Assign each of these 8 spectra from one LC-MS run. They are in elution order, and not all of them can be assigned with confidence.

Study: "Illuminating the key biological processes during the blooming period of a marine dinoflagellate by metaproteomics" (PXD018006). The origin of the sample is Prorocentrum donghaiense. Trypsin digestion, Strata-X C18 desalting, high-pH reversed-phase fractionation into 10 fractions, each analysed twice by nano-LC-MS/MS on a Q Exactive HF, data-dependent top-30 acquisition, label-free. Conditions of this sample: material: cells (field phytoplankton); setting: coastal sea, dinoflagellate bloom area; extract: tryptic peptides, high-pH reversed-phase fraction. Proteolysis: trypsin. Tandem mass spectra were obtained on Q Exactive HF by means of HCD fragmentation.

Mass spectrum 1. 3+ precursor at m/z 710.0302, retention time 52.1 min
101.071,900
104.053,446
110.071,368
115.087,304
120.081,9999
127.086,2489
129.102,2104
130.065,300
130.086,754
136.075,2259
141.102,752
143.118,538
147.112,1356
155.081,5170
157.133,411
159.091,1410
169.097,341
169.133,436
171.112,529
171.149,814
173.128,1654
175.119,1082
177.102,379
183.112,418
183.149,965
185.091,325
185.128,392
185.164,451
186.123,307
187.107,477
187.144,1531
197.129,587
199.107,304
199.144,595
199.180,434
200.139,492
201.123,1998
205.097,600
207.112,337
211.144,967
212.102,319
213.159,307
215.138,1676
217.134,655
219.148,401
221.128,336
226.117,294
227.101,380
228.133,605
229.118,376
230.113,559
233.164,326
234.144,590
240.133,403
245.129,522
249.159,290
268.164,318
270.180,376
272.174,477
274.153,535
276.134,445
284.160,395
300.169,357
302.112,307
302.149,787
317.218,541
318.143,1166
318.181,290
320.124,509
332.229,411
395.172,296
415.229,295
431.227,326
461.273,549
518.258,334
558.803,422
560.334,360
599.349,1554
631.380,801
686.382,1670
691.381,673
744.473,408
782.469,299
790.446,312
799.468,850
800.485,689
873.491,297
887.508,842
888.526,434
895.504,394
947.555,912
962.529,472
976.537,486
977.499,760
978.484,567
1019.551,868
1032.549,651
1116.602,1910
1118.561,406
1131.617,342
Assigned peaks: 147.112 is y1, 234.144 is y2, 461.273 is y5, 631.380 is y7, 744.473 is y8, 873.491 is y9, 201.123 is b2, 978.484 is b8, 129.102 is y1-H2O, 130.086 is y1-NH3, 1131.617 is y11-H2O, 183.112 is b2-H2O, 173.128 is a2, 228.133 is int(GIG), 120.081 is immonium F
Putative IDs:
1. SIFRPDFN(deam)FEELGIGGLSK via the M+1 peak (prob. 0.75)

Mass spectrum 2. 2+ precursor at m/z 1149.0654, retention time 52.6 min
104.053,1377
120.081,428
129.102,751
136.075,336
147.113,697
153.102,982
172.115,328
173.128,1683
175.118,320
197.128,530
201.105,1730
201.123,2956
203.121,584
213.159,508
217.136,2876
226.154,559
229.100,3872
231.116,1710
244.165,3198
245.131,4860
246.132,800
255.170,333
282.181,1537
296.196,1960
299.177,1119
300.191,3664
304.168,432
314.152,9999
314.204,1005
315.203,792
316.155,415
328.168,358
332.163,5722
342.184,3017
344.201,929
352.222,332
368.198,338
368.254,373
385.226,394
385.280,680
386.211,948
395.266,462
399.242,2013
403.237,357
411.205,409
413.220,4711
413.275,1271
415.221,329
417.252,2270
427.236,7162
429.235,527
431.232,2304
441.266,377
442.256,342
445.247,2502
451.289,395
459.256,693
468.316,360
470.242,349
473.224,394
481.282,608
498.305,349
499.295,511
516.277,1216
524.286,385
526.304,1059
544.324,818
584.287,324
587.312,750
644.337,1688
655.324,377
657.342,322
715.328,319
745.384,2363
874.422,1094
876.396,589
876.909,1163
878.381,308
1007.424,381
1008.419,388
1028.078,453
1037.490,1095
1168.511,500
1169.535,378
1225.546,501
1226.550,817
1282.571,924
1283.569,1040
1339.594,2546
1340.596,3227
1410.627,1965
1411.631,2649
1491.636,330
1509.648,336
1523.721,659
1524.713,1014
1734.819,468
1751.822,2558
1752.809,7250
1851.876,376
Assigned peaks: 147.113 is y1, 244.165 is y2, 315.203 is y3, 459.256 is y5, 516.277 is y6, 587.312 is y7, 644.337 is y8, 745.384 is y9, 874.422 is y10, 1037.490 is y11, 1225.546 is y13, 1282.571 is y14, 1339.594 is y15, 1410.627 is y16, 1523.721 is y17, 1751.822 is y19, 876.396 is y19(2+), 245.131 is b2, 332.163 is b3, 445.247 is b4, 129.102 is y1-H2O, 226.154 is y2-H2O, 314.152 is b3-H2O, 427.236 is b4-H2O, 526.304 is b5-H2O, 217.136 is a2, 304.168 is a3, 417.252 is a4, 173.128 is int(LS-CO), 197.128 is int(VP), 201.105 is int(PM-CO), 201.123 is int(LS), 213.159 is int(IV), 229.100 is int(PM), 282.181 is int(SIV-H2O), 296.196 is int(LSI-H2O), 300.191 is int(SIV), 314.204 is int(LSI), 328.168 is int(VPM), 342.184 is int(PML), 413.220 is int(PMLA), 413.275 is int(LSIV), 470.242 is int(PMLAG), 104.053 is immonium M, 136.075 is immonium Y, 1226.550 is y13 iso1, 1283.569 is y14 iso1, 1340.596 is y15 iso1, 1411.631 is y16 iso1, 1524.713 is y17 iso1
Putative IDs:
1. MLSIVPMLAGGGMYETGAGGSAPK via the M+2 peak (prob. 0.99)
Modified residues: none; Bonds covered: 19 of 23; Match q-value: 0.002; From protein: Isopropylmalate dehydrogenase-like domain-containing protein (PCOR1329_LOCUS38274, A0ABN9TE90); Residues: 908-931

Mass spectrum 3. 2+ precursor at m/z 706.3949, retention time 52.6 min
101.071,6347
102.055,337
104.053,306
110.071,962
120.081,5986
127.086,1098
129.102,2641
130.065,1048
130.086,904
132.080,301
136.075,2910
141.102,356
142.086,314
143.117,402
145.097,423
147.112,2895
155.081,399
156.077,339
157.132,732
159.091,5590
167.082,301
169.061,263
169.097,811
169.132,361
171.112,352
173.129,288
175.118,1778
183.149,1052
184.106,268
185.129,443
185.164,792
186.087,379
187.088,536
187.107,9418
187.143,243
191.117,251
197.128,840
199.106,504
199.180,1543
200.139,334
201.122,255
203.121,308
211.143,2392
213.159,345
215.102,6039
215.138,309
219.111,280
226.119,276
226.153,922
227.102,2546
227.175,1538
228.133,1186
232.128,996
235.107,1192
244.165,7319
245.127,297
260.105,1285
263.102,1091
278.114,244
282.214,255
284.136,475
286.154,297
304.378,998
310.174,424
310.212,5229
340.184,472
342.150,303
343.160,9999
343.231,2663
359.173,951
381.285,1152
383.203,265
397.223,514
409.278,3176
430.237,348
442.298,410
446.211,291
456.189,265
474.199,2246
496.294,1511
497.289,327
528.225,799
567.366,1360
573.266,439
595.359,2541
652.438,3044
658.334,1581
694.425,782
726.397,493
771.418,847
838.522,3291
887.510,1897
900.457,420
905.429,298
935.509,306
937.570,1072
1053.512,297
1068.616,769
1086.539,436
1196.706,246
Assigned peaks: 147.112 is y1, 244.165 is y2, 343.231 is y3, 442.298 is y4, 652.438 is y6, 838.522 is y7, 937.570 is y8, 1068.616 is y9, 1196.706 is y10, 215.102 is b2, 343.160 is b3, 474.199 is b4, 573.266 is b5, 129.102 is y1-H2O, 130.086 is y1-NH3, 226.153 is y2-H2O, 456.189 is b4-H2O, 187.107 is a2, 169.132 is int(VP-CO), 183.149 is int(PL-CO), 185.164 is int(LV-CO), 197.128 is int(VP), 200.139 is int(VQ-CO), 211.143 is int(PL), 213.159 is int(LV), 228.133 is int(VQ), 260.105 is int(QM), 284.136 is int(WP), 286.154 is int(VW), 310.212 is int(PLV), 359.173 is int(VQM), 397.223 is int(WPL), 409.278 is int(PLVV), 496.294 is int(VWPL), 101.071 is immonium Q, 104.053 is immonium M, 159.091 is immonium W
Putative IDs:
1. DVQMVWPLVVPK via the M+1 peak (prob. 0.99)
Modified residues: none; Bonds covered: 9 of 11; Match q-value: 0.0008

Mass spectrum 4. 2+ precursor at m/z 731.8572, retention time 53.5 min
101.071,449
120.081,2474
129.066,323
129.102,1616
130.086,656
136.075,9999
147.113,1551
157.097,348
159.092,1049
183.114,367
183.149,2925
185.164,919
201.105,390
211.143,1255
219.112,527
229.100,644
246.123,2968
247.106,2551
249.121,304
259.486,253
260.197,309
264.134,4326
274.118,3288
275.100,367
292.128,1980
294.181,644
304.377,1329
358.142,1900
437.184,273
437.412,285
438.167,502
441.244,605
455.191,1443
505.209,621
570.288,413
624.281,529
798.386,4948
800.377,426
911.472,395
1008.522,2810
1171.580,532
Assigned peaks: none
Putative IDs: unidentified

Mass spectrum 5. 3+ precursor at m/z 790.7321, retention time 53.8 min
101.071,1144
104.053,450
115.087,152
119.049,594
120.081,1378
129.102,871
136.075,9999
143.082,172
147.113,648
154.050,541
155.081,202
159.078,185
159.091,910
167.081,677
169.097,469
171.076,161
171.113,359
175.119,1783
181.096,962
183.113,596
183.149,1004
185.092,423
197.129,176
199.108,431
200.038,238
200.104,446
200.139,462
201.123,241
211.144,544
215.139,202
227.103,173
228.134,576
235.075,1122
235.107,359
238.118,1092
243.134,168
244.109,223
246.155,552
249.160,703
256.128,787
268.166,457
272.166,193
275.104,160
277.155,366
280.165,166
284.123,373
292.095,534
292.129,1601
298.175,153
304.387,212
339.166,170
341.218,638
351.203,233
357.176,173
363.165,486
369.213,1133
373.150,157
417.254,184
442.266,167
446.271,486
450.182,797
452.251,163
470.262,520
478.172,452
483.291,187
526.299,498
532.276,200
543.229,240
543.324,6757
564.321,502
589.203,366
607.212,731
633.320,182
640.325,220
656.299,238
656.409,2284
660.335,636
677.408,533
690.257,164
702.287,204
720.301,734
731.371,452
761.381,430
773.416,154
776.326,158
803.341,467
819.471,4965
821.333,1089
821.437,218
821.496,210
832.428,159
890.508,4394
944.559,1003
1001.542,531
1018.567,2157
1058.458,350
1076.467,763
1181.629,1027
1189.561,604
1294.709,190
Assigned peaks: none
Putative IDs: no confident match

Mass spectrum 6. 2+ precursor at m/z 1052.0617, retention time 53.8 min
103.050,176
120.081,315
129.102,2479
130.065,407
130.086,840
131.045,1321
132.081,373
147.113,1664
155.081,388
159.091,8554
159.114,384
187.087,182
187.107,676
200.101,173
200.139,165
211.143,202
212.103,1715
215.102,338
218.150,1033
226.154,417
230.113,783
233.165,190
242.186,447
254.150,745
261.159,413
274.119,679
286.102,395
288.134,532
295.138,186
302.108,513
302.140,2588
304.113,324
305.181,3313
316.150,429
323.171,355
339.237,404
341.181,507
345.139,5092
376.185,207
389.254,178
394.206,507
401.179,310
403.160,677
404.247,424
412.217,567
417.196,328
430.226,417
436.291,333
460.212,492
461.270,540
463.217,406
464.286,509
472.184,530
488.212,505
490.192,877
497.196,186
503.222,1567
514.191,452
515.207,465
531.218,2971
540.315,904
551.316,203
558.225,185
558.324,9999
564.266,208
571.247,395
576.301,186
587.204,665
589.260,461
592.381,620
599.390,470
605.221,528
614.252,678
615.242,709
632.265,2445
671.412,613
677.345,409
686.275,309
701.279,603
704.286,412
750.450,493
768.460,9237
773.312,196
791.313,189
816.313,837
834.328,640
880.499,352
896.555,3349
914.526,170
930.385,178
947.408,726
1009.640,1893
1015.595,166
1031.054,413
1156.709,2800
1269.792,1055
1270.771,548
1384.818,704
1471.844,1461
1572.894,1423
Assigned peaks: 147.113 is y1, 218.150 is y2, 305.181 is y3, 404.247 is y4, 461.270 is y5, 558.324 is y6, 671.412 is y7, 768.460 is y8, 896.555 is y9, 1009.640 is y10, 1156.709 is y11, 1269.792 is y12, 1384.818 is y13, 1471.844 is y14, 1572.894 is y15, 131.045 is b1, 230.113 is b2, 345.139 is b3, 531.218 is b4, 632.265 is b5, 834.328 is b7, 947.408 is b8, 129.102 is y1-H2O, 130.086 is y1-NH3, 200.139 is y2-H2O, 540.315 is y6-H2O, 750.450 is y8-H2O, 212.103 is b2-H2O, 614.252 is b5-H2O, 816.313 is b7-H2O, 103.050 is a1, 503.222 is a4, 155.081 is int(PG), 159.114 is int(VS-CO), 187.107 is int(VS), 211.143 is int(PL), 215.102 is int(VD), 226.154 is int(KP), 233.165 is int(IF-CO), 242.186 is int(IK), 254.150 is int(PGV), 261.159 is int(IF), 286.102 is int(TSD-H2O), 288.134 is int(WT), 304.113 is int(TSD), 316.150 is int(SDI), 339.237 is int(IKP), 341.181 is int(PGVS), 376.185 is int(DIF), 389.254 is int(FIK), 401.179 is int(VDW), 403.160 is int(DWT), 412.217 is int(PGVSA), 417.196 is int(TSDI), 436.291 is int(KPLP), 463.217 is int(SDIF), 464.286 is int(PLPGV), 490.192 is int(DWTS), 551.316 is int(PLPGVS), 120.081 is immonium F, 159.091 is immonium W
Putative IDs:
1. (carb)-SVDWTSDIFIKPLPGVSAK (prob. 0.90)
Modified residues: carbamylation on the N-terminus; Bonds covered: 18 of 18; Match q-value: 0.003; From protein: Peridinin-chlorophyll a-binding protein (PCP, A0A2U8YM09); Residues: 236-254

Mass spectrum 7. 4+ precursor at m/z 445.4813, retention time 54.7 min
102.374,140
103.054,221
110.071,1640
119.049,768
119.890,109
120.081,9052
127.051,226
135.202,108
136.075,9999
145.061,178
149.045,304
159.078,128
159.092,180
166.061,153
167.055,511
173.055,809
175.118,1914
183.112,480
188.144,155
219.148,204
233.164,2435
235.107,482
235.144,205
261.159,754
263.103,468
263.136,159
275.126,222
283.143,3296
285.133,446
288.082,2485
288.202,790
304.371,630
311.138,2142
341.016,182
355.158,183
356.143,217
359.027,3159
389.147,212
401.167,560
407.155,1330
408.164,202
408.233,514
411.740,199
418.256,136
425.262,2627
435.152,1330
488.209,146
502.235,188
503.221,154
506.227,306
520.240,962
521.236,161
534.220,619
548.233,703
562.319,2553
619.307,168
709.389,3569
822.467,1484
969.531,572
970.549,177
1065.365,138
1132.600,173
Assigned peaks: 175.118 is y1, 288.202 is y2, 425.262 is y3, 562.319 is y4, 709.389 is y5, 822.467 is y6, 411.740 is y6(2+), 969.531 is y7, 1132.600 is y8, 401.167 is b4, 548.233 is b5, 408.233 is y3-NH3, 520.240 is a5, 145.061 is int(N(deam)G-CO), 173.055 is int(N(deam)G), 233.164 is int(FI-CO), 235.107 is int(DF-CO), 235.144 is int(VY-CO), 261.159 is int(FI), 263.103 is int(DF), 263.136 is int(VY), 275.126 is int(HH), 283.143 is int(YF-CO), 285.133 is int(FH), 288.082 is int(N(deam)GD), 311.138 is int(YF), 435.152 is int(N(deam)GDF), 110.071 is immonium H, 120.081 is immonium F, 136.075 is immonium Y
Putative IDs:
1. IN(deam)GDFVYFIFHHLR (prob. 0.90)
Modified residues: deamidation on N2; Bonds covered: 10 of 13; From protein: XPG N-terminal domain-containing protein (PCOR1329_LOCUS36046, A0ABN9T6G6); Residues: 126-139

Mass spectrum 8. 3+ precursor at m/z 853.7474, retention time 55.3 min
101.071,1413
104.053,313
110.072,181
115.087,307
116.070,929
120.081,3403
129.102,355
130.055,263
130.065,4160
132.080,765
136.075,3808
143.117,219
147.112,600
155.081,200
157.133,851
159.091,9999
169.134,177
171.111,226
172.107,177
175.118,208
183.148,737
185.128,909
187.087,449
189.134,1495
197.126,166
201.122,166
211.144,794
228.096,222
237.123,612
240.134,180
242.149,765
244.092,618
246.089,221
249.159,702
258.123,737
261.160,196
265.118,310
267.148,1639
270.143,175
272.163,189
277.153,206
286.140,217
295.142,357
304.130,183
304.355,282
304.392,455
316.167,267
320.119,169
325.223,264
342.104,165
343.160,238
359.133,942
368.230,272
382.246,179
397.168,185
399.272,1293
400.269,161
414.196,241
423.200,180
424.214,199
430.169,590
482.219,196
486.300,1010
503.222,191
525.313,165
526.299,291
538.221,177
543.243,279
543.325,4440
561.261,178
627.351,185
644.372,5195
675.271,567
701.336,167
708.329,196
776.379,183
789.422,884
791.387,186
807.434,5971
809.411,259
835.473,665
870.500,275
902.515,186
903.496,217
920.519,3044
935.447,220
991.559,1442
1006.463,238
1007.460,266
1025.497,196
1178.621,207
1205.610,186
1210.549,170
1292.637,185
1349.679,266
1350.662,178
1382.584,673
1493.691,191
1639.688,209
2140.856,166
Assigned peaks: 189.134 is y1, 399.272 is y3, 486.300 is y4, 543.325 is y5, 272.163 is y5(2+), 644.372 is y6, 807.434 is y7, 920.519 is y8, 991.559 is y9, 1349.679 is y12, 295.142 is b2, 423.200 is b3, 538.221 is b4, 708.329 is b6, 1210.549 is b11, 1382.584 is b13, 1639.688 is b15, 172.107 is y1-NH3, 382.246 is y3-NH3, 525.313 is y5-H2O, 526.299 is y5-NH3, 627.351 is y6-NH3, 789.422 is y7-H2O, 902.515 is y8-H2O, 903.496 is y8-NH3, 791.387 is b7-H2O, 1006.463 is b10-H2O, 1007.460 is b10-NH3, 267.148 is a2, 143.117 is int(GL-CO), 157.133 is int(AL-CO), 171.111 is int(GL), 183.148 is int(PL-CO), 185.128 is int(AL), 211.144 is int(PL), 237.123 is int(YT-CO), 244.092 is int(QD), 249.159 is int(LY-CO), 258.123 is int(AW), 265.118 is int(YT), 277.153 is int(LY), 286.140 is int(DGL), 343.160 is int(TGSP), 359.133 is int(WGD), 414.196 is int(QDGL), 430.169 is int(AWGD), 101.071 is immonium Q, 120.081 is immonium F, 136.075 is immonium Y, 159.091 is immonium W
Putative IDs:
1. FFQDGLTGSAWGDWALYTGSPLR(me) (prob. 0.90)
Modified residues: methylation on R23; Bonds covered: 14 of 22; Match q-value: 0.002